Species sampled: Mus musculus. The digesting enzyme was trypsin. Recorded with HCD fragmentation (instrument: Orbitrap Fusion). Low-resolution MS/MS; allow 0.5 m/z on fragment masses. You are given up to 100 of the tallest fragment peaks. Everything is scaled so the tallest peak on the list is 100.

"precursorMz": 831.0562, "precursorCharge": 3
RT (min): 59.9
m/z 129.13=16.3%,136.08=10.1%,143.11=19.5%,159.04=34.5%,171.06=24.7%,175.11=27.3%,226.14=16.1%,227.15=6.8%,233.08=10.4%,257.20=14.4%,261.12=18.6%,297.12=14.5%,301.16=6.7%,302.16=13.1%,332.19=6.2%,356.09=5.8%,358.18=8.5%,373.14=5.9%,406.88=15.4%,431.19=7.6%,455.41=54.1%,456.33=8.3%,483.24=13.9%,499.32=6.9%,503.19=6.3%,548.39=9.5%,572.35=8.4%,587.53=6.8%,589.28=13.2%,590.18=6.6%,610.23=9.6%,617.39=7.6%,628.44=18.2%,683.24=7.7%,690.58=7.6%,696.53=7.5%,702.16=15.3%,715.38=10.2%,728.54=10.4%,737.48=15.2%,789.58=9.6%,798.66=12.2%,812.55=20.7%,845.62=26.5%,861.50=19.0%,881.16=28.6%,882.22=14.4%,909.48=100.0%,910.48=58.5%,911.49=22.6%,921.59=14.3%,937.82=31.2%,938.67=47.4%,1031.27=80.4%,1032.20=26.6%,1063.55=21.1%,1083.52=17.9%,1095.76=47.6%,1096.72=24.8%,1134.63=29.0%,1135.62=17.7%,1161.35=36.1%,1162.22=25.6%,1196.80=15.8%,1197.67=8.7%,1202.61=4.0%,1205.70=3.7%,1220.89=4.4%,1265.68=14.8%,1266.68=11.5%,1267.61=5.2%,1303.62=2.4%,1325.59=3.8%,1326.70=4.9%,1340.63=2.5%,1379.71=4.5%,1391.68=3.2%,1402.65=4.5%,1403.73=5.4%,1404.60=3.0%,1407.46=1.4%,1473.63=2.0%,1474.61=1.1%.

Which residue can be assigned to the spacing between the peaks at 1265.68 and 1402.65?
It works out to 136.97, which fits histidine (H) (residue mass 137.06).

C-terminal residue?
R (arginine).

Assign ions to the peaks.
a2 at 143.11, imm W at 159.04, b2 at 171.06, y1 at 175.11, y2-NH3 at 257.20, b3 at 302.16, y3 at 373.14, b4 at 431.19, y5-NH3 at 572.35, y5 or a5 at 589.28, b5 at 617.39, y13²⁺ at 702.16, y14-H2O²⁺ at 728.54, y14²⁺ at 737.48, y16²⁺ at 845.62, y8 at 861.50, y17²⁺ at 881.16, y18²⁺ at 937.82, y19²⁺ at 1031.27, y10 at 1063.55, y20²⁺ at 1095.76, y11 at 1134.63, y11 isotope at 1135.62, y21²⁺ at 1161.35, y22²⁺ at 1196.80, y12 at 1265.68, y12 isotope at 1266.68, b12-NH3 at 1340.63, y13 at 1402.65, y14 at 1473.63, y14 isotope at 1474.61

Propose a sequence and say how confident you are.
VAMEWNASEAHMATTGSQLCVVR [99%]

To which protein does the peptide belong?
Processing of 1, ribonuclease P/MRP family, (S. cerevisiae) (Pop1, Q8K205), residues 810 to 832.